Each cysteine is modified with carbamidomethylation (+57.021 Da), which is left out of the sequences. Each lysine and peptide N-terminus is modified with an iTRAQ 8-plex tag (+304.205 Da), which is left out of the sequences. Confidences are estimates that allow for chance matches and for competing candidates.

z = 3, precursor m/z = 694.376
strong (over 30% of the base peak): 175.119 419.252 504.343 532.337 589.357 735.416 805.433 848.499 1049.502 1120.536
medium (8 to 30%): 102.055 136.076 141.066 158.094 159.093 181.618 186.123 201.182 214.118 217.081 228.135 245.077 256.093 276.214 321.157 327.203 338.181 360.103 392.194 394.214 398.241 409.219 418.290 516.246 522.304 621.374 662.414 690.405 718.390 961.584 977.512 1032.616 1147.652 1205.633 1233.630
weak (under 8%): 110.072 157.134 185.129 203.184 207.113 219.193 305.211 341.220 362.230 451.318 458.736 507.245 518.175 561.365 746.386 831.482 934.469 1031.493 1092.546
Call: unknown
Measured neutral mass: 2080.106 Da

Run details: The sample derives from Capra hircus. Recorded for this sample: strain: Anhui white goat; material: ovary; itraq mix: prepubertal and pubertal ovaries. Peptides were produced with trypsin as the protease. Instrument: Q Exactive HF.